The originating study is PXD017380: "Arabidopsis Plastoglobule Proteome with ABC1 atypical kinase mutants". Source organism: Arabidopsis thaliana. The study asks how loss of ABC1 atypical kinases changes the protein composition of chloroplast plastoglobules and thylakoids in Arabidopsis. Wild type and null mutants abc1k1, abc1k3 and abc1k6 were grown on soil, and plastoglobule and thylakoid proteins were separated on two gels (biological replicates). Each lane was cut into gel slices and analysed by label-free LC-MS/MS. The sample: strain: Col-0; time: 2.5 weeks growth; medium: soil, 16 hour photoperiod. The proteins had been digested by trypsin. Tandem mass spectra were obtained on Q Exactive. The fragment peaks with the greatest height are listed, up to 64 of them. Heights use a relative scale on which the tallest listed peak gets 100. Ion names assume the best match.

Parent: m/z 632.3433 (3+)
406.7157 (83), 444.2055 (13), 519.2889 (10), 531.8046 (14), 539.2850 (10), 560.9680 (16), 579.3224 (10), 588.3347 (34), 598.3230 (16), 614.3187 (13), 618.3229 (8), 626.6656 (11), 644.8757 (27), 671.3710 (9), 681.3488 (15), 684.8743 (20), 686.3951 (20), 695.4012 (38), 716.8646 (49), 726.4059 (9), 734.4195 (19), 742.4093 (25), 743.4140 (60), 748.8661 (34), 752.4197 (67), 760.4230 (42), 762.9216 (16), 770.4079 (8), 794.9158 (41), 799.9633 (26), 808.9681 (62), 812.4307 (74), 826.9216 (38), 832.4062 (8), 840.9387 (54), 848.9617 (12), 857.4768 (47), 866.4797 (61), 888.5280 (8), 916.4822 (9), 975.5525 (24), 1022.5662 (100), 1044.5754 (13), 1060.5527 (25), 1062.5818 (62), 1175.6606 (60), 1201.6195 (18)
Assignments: {"y10-H2O++": 579.3224, "y10++": 588.3347, "internal-P(ox)KDEK": 614.3187, "prec-NH3+++": 626.6656, "y11++": 644.8757, "y12-H2O++": 686.3951, "y12++": 695.4012, "y6-H2O": 742.4093, "y13-H2O++": 743.4140, "y13++": 752.4197, "y6": 760.4230, "y14-H2O++": 799.9633, "y14++": 808.9681, "y15-H2O++": 857.4768, "y15++": 866.4797, "y7": 888.5280, "y8": 975.5525, "y9-H2O": 1044.5754, "y9": 1062.5818, "y10": 1175.6606}
Peptide matches:
1. YDLNTIISSKP(ox)KDEKK (prob. 0.70)
2. something else (prob. 0.30)